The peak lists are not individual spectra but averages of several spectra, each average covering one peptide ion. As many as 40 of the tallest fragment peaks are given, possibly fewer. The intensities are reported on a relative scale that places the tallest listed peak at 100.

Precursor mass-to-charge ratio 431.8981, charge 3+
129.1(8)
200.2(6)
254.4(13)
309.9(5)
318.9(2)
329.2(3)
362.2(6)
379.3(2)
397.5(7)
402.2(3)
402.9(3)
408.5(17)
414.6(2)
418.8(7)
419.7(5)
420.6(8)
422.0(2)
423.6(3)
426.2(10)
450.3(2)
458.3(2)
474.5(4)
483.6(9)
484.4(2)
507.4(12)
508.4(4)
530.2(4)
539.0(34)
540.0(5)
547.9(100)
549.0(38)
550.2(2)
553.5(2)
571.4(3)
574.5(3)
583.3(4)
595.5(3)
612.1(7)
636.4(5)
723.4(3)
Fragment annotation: {"450.3": "y_3 +FRK", "507.4": "y_4 +G", "254.4": "y_4 2+", "636.4": "y_5 +E", "318.9": "y_5 2+", "723.4": "y_6 +S", "362.2": "y_6 2+", "418.8": "y_7 2+ +L", "483.6": "y_8 2+ +E", "547.9": "y_9 2+ +E", "612.1": "y_10 2+ +K", "408.5": "y_10 3+", "200.2": "b_2 +AK", "329.2": "b_3 +E", "458.3": "b_4 +E", "571.4": "b_5 +L", "574.5": "b_10 2+", "539.0": "y_9-H2O 2+", "426.2": "prec-H2O 3+", "508.4": "y_4 isotope"}
ID: AKEELSEGFRK
Chance of being right: 99%
Not ruled out: none in contention
Mods: none | Formula: C56H92N16O19 | Intensity explained: 70% | Bond coverage: 9 of 10

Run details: Sample species: Rattus norvegicus. MS2 fragmentation method: CID. Fragments were measured at unit resolution, so match them within 0.5 m/z.